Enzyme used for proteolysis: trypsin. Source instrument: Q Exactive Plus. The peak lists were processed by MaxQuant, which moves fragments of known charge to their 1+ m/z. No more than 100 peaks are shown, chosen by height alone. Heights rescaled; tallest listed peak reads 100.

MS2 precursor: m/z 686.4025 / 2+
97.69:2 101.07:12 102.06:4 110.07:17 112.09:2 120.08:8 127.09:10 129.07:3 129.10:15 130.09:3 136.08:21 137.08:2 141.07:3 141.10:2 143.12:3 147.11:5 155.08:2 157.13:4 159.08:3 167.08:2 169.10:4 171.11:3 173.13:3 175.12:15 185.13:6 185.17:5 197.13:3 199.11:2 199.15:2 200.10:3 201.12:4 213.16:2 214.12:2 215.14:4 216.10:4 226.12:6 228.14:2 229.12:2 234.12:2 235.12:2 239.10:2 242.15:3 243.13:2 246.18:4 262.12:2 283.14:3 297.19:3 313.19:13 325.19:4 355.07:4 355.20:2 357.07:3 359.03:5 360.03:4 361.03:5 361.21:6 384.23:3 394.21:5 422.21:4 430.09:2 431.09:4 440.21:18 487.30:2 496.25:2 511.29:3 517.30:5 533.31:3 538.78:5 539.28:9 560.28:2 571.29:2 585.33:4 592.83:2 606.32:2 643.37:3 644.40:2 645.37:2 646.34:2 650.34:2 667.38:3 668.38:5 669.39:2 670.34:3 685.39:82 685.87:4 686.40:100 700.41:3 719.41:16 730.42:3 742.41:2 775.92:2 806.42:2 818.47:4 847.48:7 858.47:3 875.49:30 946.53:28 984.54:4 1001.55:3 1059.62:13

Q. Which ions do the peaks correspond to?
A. 101.07 -> imm Q, 112.09 -> imm R-NH3, 157.13 -> a2, 175.12 -> y1, 185.13 -> b2, 228.14 -> internal-AGV, 242.15 -> internal-LAG, 313.19 -> b3, 384.23 -> internal-AQLA, 533.31 -> y5, 719.41 -> y7, 818.47 -> y8, 858.47 -> y9-NH3, 875.49 -> y9, 946.53 -> y10, 1059.62 -> y11

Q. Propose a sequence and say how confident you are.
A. IAQLAGVSVATVSR
Match confidence: 99%

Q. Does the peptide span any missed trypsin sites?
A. Count: 0.